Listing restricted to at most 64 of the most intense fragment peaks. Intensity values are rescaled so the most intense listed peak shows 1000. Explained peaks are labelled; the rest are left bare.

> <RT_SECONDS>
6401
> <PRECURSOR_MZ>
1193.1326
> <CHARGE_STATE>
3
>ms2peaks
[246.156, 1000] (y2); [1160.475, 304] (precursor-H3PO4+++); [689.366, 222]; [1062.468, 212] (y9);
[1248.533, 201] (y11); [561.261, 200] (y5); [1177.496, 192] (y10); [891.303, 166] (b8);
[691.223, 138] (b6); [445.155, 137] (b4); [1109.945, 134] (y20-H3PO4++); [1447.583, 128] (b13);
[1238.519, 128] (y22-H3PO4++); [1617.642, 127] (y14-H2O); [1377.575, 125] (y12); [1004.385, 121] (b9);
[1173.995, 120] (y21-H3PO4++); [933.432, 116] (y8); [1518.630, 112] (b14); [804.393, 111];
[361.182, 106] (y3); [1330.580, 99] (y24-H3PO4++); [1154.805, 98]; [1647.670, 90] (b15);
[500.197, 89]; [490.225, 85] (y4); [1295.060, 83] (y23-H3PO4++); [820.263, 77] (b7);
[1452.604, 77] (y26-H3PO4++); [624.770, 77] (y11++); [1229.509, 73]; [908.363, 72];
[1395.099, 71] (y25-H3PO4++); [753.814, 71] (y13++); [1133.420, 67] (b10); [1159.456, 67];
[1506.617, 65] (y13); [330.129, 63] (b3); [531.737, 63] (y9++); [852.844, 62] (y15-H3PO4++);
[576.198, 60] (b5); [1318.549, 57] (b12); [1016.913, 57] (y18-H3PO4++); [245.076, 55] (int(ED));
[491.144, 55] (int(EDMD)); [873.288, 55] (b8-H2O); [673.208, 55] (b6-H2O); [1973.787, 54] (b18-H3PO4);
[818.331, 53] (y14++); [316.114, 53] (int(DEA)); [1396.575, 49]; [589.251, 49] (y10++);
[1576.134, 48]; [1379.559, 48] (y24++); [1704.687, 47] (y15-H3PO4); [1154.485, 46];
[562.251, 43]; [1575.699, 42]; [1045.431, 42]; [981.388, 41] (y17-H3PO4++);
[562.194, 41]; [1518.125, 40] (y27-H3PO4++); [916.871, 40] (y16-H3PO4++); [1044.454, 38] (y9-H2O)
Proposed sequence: AEEDMDEAIEKGEAEQS[Phospho]EEEADEEDKAEDAR (near certain)
PTMs: phosphorylation on S17 | Explained intensity: 84% | Bonds covered: 23 of 30 | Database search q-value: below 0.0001 | Order not fixed by the main ion series: A1-E3, K11-G12, Q16-S17, E24-K26, A30-R31

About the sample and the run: The study covers Macaca mulatta and Rattus norvegicus. Peptides were generated by digestion with trypsin. Acquired on Q Exactive.